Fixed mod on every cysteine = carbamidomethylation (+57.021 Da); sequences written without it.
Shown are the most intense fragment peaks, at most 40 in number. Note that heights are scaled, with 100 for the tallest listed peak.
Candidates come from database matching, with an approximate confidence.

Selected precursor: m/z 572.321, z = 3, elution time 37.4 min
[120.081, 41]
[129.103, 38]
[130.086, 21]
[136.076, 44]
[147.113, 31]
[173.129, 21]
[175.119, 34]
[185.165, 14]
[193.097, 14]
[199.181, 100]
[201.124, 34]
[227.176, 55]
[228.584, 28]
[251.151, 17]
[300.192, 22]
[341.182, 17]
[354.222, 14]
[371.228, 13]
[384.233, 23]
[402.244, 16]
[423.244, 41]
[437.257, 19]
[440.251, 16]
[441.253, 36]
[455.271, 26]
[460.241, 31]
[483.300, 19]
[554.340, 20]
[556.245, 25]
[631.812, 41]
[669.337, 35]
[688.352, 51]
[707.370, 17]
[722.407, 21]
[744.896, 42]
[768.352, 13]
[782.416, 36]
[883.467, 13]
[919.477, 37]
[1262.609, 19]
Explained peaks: 175.119 is y1 +R | 556.245 is y4 +HED | 669.337 is y5 +L | 782.416 is y6 +L | 919.477 is y7 +H | 460.241 is y7 2+ | 1262.609 is y10 +DEV | 631.812 is y10 2+ | 688.352 is y11 2+ +L | 744.896 is y12 2+ +I | 227.176 is b2 +LL | 199.181 is a2 | 251.151 is internal HL
Top hit: LLILDEVHLLHEDR
Assignment confidence: almost certain
Monoisotopic mass: 1713.9414 Da
Explained intensity: 45%
Protein: Activating signal cointegrator 1 complex subunit 3 (ASCC3, Q8N3C0)
Residues: 607-620
Protein's organism: Homo sapiens
Measured neutral mass: 1713.941 Da
Stretches of unproven order: D5-V7, H11-D13

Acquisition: The sample material stems from Homo sapiens. Recorded for this sample: material: stress granule immunoprecipitate; genotype: FUS wild type; treatment: anti-GFP pull-down (GFP-G3BP1); stress: sodium arsenite 0.5 mM. The proteins underwent trypsin digestion. The peptide ions were fragmented by HCD; the mass spectrometer was Orbitrap Exploris 480.